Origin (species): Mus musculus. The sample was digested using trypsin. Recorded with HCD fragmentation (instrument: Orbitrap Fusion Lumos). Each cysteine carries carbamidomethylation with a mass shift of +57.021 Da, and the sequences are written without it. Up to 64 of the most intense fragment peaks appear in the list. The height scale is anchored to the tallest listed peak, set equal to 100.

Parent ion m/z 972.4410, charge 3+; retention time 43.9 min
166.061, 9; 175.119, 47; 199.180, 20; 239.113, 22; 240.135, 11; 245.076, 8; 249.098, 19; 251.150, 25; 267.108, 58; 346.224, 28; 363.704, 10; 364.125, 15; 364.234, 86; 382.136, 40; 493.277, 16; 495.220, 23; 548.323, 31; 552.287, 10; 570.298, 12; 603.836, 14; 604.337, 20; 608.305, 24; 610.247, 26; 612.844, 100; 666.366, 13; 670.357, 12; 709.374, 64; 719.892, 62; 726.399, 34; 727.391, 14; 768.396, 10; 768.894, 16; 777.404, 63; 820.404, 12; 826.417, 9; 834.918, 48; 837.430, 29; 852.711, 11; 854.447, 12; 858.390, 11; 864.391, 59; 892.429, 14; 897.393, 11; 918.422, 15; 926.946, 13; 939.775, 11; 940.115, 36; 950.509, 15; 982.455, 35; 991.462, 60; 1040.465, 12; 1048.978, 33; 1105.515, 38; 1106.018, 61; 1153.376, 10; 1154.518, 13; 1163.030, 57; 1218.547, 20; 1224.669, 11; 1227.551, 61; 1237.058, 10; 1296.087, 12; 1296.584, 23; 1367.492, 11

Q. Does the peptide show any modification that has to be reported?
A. Yes - phosphorylation on S9.

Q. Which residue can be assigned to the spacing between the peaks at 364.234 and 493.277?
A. Here the gap is 129.043, a match for glutamate (E) with its residue mass of 129.043.

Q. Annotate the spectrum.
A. y_1 = 175.119 | a_2 = 199.180 | internal HE-28 = 239.113 | internal ED = 245.076 | internal HE-18 = 249.098 | internal LH = 251.150 | internal HE = 267.108 | b_3-18 = 346.224 | y_6^2 = 363.704 | internal HED-18 = 364.125 | b_3 = 364.234 | internal HED = 382.136 | b_4 = 493.277 | internal LHED = 495.220 | y_9^2 = 548.323 | internal PSPNR = 552.287 | y_10-18^2 = 603.836 | y_10-17^2 = 604.337 | b_5 = 608.305 | y_10^2 = 612.844 | y_11^2 = 670.357 | y_6-17 = 709.374 | y_12^2 = 719.892 | y_6 = 726.399 | y_13-18^2 = 768.396 | y_13-17^2 = 768.894 | y_13^2 = 777.404 | y_14^2 = 834.918 | y_7-17 = 837.430 | y_15^2 = 892.429 | y_16-98^2 = 926.946 | prec-98^3 = 939.775 | prec-98^3 isotope = 940.115 | y_8-17 = 950.509 | y_17-98^2 = 991.462 | y_18-98^2 = 1048.978 | y_19-98^2 = 1105.515 | y_19-98^2 isotope = 1106.018 | y_19^2 = 1154.518 | y_20-98^2 = 1163.030 | y_10 = 1224.669 | y_21-98^2 = 1227.551 | y_22-98^2 = 1296.087 | y_22-98^2 isotope = 1296.584

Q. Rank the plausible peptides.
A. LLHEDLDES[Phospho]DDDVDEKLQPSPNRR
Posterior probability: 99%

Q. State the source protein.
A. Arf-GAP with SH3 domain, ANK repeat and PH domain-containing protein 2 (Asap2, Q7SIG6), residues 696 to 719.

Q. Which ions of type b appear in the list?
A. b3, b4 and b5.

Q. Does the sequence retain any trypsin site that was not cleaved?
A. 2: after K16 and R23.

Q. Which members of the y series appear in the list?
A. y1, y6, y9, y10, y11, y12, y13, y14, y15 and y19.